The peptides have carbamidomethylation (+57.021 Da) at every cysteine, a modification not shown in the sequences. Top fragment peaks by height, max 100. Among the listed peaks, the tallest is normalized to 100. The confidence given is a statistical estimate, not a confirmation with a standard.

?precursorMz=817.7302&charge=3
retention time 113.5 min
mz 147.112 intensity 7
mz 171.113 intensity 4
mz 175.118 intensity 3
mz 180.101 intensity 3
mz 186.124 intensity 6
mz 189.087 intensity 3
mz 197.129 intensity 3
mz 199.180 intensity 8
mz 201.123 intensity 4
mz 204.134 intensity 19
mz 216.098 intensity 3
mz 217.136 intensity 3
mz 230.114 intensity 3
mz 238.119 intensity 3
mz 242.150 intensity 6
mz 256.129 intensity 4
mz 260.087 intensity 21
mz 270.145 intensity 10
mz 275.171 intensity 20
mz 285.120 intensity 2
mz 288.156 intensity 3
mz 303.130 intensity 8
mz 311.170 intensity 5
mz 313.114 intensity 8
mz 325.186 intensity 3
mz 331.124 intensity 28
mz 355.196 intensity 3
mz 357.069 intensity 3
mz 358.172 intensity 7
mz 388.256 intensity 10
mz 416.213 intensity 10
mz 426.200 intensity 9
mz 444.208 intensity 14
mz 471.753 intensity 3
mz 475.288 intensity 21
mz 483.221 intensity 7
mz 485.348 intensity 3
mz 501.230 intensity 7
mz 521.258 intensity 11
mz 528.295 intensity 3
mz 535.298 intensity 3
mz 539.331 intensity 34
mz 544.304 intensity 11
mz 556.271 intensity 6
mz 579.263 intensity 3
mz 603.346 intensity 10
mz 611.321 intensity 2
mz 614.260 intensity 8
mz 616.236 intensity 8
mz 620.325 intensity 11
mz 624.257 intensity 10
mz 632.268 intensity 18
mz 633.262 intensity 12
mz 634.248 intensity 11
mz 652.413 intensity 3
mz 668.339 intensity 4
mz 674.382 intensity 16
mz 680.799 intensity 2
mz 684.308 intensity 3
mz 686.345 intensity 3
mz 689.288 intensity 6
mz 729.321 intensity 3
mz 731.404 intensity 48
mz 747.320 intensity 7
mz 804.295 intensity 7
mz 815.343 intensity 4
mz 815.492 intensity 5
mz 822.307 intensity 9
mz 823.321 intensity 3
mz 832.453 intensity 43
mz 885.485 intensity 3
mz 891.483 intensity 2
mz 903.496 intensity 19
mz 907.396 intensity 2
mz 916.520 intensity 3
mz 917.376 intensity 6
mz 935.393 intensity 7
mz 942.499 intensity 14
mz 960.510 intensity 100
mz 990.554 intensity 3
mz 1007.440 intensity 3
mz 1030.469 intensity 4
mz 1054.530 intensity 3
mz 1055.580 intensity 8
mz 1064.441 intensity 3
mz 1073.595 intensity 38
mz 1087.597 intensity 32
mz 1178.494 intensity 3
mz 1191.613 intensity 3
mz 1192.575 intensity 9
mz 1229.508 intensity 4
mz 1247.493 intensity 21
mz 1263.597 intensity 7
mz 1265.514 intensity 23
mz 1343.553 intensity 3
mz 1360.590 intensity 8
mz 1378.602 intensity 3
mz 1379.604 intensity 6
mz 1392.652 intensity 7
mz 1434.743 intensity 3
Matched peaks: 147.112 -> y_1; 171.113 -> internal LG; 186.124 -> y_2-H2O; 201.123 -> internal SL; 204.134 -> y_2; 216.098 -> internal QS; 230.114 -> internal GAT; 242.150 -> internal GAL; 260.087 -> b_3; 275.171 -> y_3; 303.130 -> a_4; 313.114 -> b_4-H2O; 331.124 -> b_4; 358.172 -> internal TGAQ; 388.256 -> y_4; 416.213 -> a_5; 426.200 -> b_5-H2O; 444.208 -> b_5; 471.753 -> y_11-H2O++; 475.288 -> y_5; 483.221 -> b_6-H2O; 501.230 -> b_6; 528.295 -> y_12-H2O++; 603.346 -> y_6; 614.260 -> b_7-H2O; 632.268 -> b_7; 674.382 -> y_7; 689.288 -> b_8; 731.404 -> y_8; 815.343 -> b_10-H2O; 832.453 -> y_9; 885.485 -> y_10-H2O; 903.496 -> y_10; 942.499 -> y_11-H2O; 960.510 -> y_11; 1055.580 -> y_12-H2O; 1064.441 -> b_13; 1073.595 -> y_12; 1247.493 -> b_15-H2O; 1265.514 -> b_15; 1360.590 -> b_16-H2O; 1378.602 -> b_16
ID: SDGALGMGGSSGSNSLLGATGAQSLAGK
ID confidence: secure, 99%
PTMs: none
Chemical formula: C98H167N31O40S
Error: -0.8 ppm
Explained intensity: 65%
Backbone bonds with an ion: 20 of 27
Species: Bdellovibrio bacteriovorus

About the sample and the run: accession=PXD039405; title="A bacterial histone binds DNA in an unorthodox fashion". Sample conditions: organism: Bdellovibrio bacteriovorus; material: cells; extract: whole cell extract; method: Q Exactive, HCD, 120 min gradient. The proteins underwent trypsin digestion. The technique used to fragment the peptides was HCD.